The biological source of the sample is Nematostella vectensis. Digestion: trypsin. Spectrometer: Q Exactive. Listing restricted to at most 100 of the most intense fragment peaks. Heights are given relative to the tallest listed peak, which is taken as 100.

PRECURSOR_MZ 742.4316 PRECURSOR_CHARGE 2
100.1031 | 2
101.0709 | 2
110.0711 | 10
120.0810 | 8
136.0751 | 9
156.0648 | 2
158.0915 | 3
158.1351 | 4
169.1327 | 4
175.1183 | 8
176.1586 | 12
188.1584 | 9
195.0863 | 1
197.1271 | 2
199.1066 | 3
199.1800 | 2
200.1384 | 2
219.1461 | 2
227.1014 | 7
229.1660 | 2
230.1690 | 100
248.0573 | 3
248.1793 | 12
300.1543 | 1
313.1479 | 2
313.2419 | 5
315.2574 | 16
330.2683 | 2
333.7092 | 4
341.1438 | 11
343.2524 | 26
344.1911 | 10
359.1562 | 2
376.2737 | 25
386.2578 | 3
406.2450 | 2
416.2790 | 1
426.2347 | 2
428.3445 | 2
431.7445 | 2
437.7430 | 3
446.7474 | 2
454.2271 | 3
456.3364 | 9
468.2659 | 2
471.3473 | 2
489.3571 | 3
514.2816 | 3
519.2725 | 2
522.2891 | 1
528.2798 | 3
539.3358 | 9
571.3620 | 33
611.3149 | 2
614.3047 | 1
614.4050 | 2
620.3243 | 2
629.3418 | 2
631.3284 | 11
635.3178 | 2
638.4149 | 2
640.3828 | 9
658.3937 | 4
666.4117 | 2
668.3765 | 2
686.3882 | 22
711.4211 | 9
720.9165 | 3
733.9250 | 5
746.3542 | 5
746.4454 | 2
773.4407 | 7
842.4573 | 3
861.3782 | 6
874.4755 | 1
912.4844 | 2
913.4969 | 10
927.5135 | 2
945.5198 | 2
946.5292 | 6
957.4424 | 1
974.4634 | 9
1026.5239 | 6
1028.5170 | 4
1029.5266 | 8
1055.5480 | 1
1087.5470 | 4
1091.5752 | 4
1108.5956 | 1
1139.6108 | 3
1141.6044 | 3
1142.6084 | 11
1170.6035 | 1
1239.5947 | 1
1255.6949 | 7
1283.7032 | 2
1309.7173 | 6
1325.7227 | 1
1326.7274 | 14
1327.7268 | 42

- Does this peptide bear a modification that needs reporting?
  Yes - a TMT 6/10/11-plex tag on the N-terminus and a TMT 6/10/11-plex tag on K9.

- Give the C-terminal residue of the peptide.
  The residue is lysine (K).

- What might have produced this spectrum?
  [+229.1629]-LLDAMATYK[+229.1629]
Confidence in the match: 0.99

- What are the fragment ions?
  136.0751 (imm(Y)); 230.1690 (tag ion); 300.1543 (int. LDA); 315.2574 (a1); 343.2524 (b1); 376.2737 (y1); 428.3445 (a2); 456.3364 (b2); 539.3358 (y2); 571.3620 (b3); 640.3828 (y3); 711.4211 (y4); 773.4407 (b5); 842.4573 (y5); 913.4969 (y6); 927.5135 (b7-H2O); 945.5198 (b7); 1028.5170 (y7); 1108.5956 (b8); 1141.6044 (y8)

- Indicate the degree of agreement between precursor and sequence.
  m/z (calc) = 742.4334; error = -2.4 ppm.

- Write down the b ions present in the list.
  b1, b2, b3, b5, b7 and b8.

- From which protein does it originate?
  beta-N-acetylhexosaminidase (NEMVEDRAFT_v1g241973, A7S0E8), residues 322 to 330 (shared; other genes: 1).

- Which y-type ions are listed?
  y1, y2, y3, y4, y5, y6, y7 and y8.